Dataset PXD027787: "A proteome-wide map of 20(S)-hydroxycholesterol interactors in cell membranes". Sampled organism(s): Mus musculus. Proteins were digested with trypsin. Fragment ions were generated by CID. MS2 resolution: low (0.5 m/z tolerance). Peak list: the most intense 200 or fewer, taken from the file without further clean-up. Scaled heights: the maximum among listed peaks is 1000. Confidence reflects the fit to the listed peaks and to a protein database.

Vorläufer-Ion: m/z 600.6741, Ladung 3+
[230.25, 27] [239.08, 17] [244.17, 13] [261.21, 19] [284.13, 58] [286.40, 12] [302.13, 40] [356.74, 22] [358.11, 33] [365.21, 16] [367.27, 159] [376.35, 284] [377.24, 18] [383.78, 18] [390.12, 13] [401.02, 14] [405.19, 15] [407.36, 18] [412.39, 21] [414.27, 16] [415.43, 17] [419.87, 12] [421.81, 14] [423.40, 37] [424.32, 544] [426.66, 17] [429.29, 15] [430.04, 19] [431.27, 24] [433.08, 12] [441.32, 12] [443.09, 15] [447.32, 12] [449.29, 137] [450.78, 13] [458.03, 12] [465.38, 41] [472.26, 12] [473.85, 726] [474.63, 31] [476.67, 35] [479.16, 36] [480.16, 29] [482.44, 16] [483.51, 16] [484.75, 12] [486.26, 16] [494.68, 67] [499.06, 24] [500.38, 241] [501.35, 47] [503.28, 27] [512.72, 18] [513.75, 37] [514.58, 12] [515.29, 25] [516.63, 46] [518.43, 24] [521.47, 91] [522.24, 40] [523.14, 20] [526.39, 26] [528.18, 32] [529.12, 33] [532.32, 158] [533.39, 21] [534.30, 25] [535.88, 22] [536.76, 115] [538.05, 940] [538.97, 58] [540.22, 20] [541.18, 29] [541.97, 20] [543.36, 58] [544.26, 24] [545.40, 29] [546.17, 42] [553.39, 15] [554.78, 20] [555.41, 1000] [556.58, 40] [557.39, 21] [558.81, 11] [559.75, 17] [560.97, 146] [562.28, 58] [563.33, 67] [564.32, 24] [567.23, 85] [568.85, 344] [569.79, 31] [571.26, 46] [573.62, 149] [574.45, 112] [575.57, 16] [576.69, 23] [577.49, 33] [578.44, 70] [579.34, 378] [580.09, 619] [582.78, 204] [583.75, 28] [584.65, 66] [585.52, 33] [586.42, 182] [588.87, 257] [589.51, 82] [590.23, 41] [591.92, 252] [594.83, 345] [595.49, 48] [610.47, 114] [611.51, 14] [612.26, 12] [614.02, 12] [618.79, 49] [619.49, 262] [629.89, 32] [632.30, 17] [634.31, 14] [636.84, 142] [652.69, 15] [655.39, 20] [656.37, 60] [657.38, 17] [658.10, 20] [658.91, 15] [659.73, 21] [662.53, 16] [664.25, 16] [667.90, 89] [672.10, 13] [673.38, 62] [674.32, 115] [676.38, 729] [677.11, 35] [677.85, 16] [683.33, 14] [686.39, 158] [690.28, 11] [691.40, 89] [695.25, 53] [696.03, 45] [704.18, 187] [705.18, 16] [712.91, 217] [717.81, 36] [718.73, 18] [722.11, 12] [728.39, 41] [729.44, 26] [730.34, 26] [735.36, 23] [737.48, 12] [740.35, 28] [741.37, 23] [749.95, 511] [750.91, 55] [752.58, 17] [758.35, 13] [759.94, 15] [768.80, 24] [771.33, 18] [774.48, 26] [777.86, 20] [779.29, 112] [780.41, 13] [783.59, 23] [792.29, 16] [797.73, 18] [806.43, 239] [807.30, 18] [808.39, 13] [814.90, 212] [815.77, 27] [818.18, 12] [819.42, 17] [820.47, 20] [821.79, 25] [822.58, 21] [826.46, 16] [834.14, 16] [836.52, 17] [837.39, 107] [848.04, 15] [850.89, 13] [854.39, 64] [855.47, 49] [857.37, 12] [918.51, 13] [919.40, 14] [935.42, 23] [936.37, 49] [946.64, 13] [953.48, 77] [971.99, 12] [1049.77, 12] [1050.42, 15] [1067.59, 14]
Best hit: TSLM[Oxidation]NQYVNK[TMT6plex]K[TMT6plex] - confident, 99%
PTMs: oxidation on M4, a TMT 6/10/11-plex tag on K10 and a TMT 6/10/11-plex tag on K11
Chemical formula: C73[13C]8H136N18[15N]2O23S
Calculated monoisotopic mass: 1799.0017 Da
Mass error: -0.7 ppm
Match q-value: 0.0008
Organism: Mus musculus
Ion assignments:
555.41 → y5++
538.05 → y9+++
676.38 → y7++
473.85 → y4++
424.32 → y3++
749.95 → y8++
594.83 → precursor-H2O+++
376.35 → y1+
619.49 → y6++
500.38 → y8+++
806.43 → y9++
712.91 → b10++
367.27 → y2++
449.29 → b4+
691.40 → b6+
567.23 → y10+++
953.48 → b8+
563.33 → b5+
854.39 → b7+
302.13 → b3+
564.32 → b5+ M+1
377.24 → y1+ M+1